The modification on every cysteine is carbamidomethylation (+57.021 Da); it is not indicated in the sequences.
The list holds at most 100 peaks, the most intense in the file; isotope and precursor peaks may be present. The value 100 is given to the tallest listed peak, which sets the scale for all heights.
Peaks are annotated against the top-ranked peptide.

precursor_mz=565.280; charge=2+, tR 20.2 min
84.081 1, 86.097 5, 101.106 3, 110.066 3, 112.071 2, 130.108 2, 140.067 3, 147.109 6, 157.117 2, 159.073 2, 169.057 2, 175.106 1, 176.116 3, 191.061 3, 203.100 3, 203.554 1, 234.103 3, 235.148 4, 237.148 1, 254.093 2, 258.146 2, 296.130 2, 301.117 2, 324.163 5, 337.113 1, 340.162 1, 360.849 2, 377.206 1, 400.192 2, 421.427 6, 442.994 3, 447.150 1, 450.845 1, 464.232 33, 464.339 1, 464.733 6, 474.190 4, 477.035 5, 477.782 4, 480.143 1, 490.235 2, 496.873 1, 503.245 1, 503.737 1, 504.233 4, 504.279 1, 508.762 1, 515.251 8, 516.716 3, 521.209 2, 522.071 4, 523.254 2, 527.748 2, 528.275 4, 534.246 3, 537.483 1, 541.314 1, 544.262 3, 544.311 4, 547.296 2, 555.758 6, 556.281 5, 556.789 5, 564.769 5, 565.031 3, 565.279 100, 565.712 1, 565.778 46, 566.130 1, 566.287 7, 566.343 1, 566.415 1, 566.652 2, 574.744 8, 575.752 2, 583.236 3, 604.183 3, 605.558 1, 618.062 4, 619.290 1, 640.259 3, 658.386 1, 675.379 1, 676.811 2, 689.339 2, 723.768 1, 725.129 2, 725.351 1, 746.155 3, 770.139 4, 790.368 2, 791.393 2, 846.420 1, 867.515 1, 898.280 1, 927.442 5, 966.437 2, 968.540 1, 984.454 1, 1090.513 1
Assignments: 377.206 is y3 +TEK; 675.379 is y7; 927.442 is y9 +HD; 464.232 is y9(2+); 203.100 is b2 +TT; 340.162 is b3 +H; 583.236 is b6 +DAG; 640.259 is b7 +G; 258.146 is y2-H2O; 175.106 is a2; 556.281 is precursor-H2O(2+); 565.279 is precursor(2+); 301.117 is internal-DAGG; 84.081 is immonium K-NH3; 86.097 is immonium L/I; 101.106 is immonium K; 464.733 is y9(2+) 13C; 565.778 is precursor(2+) 13C
Proposed peptide: TTHDAGGITEK
Match confidence: near certain
Molecular formula: C46H76N14O19; Calculated mass: 1128.5411 Da; Share of listed intensity explained: 52%; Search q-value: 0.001; Species: Haloferax mediterranei; Neutral mass: 1128.545 Da; Residues whose order the peaks leave open: A5-G6, T9-K11

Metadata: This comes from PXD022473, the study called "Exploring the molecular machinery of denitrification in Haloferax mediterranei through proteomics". Source organism: Haloferax mediterranei ATCC 33500. Sample details: strain: R-4 (ATCC 33500); material: membrane fraction (detergent micelles); genotype: wild type; treatment: anaerobic with 50 mM nitrate (denitrifying); time: 6 days anaerobic incubation; medium: 20% salt water with 0.5% yeast extract; extract: Triton X-100 solubilised membrane proteins; method: reversed-phase peptide LC, positive ESI QTOF, Auto MS/MS. The protease used was trypsin. Ions fragmented via CID.